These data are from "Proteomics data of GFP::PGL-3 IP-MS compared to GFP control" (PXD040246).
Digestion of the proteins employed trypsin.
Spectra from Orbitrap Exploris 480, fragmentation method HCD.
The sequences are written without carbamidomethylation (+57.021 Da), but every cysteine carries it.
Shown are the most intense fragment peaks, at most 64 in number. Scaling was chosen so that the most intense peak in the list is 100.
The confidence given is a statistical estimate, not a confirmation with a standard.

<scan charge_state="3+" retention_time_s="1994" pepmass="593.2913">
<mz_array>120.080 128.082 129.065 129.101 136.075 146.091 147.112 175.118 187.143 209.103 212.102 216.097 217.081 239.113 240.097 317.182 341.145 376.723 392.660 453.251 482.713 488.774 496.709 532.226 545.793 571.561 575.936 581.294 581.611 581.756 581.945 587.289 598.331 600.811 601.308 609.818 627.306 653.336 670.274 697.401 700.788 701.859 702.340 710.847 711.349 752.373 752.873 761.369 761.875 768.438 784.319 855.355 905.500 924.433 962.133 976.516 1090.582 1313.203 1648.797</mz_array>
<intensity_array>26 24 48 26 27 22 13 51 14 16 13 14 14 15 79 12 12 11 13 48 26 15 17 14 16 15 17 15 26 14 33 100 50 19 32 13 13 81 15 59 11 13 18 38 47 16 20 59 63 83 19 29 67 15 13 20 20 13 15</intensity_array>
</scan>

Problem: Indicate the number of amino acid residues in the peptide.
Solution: Length: 15 residues.

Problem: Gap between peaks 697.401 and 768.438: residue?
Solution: The gap is 71.037, which matches alanine (A), residue mass 71.037.

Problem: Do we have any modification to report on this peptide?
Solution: No, there is none to report.

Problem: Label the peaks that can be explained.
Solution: 175.118 is y1 | 598.331 is y4 | 697.401 is y5 | 768.438 is y6 | 905.500 is y7 | 453.251 is y7^2+ | 488.774 is y8^2+ | 1090.582 is y9 | 545.793 is y9^2+ | 609.818 is y10^2+ | 653.336 is y11^2+ | 710.847 is y12^2+ | 761.369 is y13^2+ | 601.308 is y10-NH3^2+ | 702.340 is y12-NH3^2+ | 752.373 is y13-H2O^2+ | 239.113 is b2-H2O | 240.097 is b2-NH3 | 341.145 is b3-NH3 | 670.274 is b6-H2O | 784.319 is b7-H2O | 855.355 is b8-H2O | 496.709 is b9-H2O^2+ | 532.226 is b10-H2O^2+ | 581.756 is b11-H2O^2+ | 587.289 is p-H2O^3+ | 209.103 is int AH | 216.097 is int SQ | 217.081 is int TD | 120.080 is F immonium | 136.075 is Y immonium | 711.349 is y12^2+ isotope | 752.873 is y13-H2O^2+ isotope | 761.875 is y13^2+ isotope

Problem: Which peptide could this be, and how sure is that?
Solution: QQTDSQNAHAVFYLR
Posterior probability: 99%

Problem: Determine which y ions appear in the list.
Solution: y1, y4, y5, y6, y7, y8, y9, y10, y11, y12 and y13.

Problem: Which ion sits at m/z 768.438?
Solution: m/z: 768.438 | Ion: y6 | Description: the last 6 residues (AVFYLR), charge 1+